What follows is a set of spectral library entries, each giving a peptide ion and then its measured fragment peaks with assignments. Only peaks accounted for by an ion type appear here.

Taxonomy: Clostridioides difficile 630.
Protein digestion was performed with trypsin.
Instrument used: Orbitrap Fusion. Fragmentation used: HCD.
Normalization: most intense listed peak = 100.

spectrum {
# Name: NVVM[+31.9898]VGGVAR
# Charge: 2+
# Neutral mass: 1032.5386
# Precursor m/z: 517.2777
820.434 = 100% <y8>
186.124 = 95% <a2>
721.367 = 62% <y7>
459.267 = 34% <y5>
214.118 = 32% <b2>
558.337 = 24% <y6>
263.106 = 16% <int VM[+31.9898]>
175.119 = 13% <y1>
313.187 = 8% <b3>
476.217 = 7% <b4>
235.112 = 5% <int VM[+31.9898]-CO>
377.149 = 5% <int M[+31.9898]VGG>
228.134 = 4% <int GVA>
508.768 = 4% <parent-NH3²⁺>
199.144 = 3% <int VV>
296.160 = 3% <b3-NH3>
229.128 = 3% <y2-NH3>
171.149 = 3% <int VV-CO>
362.175 = 3% <int VVM[+31.9898]>
402.246 = 2% <y4>
246.154 = 2% <y2>
285.154 = 2% <int GGVA>
442.241 = 2% <y5-NH3>
}
How sure: fairly high

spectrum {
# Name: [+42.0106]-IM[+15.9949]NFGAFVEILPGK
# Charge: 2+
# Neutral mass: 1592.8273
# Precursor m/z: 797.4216
301.187 = 100% <y3>
285.126 = 23% <b2-H2O>
414.271 = 22% <y4>
204.134 = 20% <y2>
303.137 = 16% <b2>
417.181 = 13% <b3>
692.308 = 11% <b6>
211.144 = 9% <int LP>
621.270 = 9% <b5>
147.113 = 9% <y1>
1030.594 = 8% <y10>
564.248 = 7% <b4>
239.139 = 7% <b2-CH4SO>
399.169 = 7% <b3-H2O>
376.187 = 7% <int FVE>
489.271 = 5% <int FVEI>
656.400 = 5% <y6>
283.176 = 5% <y3-H2O>
536.255 = 5% <a4>
839.376 = 4% <b7>
604.250 = 4% <b5-NH3>
603.255 = 4% <b5-H2O>
546.235 = 4% <b4-H2O>
262.086 = 4% <int M[+15.9949]N>
674.296 = 4% <b6-H2O>
1003.485 = 4% <b9-CH4SO>
527.357 = 4% <y5>
675.286 = 4% <b6-NH3>
375.203 = 4% <int GAFV>
500.250 = 4% <b4-CH4SO>
902.535 = 4% <y8>
276.134 = 4% <int FGA>
1291.705 = 4% <y12>
353.181 = 3% <b3-CH4SO>
342.203 = 3% <int VEI>
589.337 = 3% <y11²⁺>
390.177 = 3% <int NFGA>
186.124 = 3% <y2-H2O>
755.466 = 3% <y7>
1177.670 = 3% <y11>
447.224 = 2% <int AFVE>
229.118 = 2% <int VE>
}
How sure: fairly high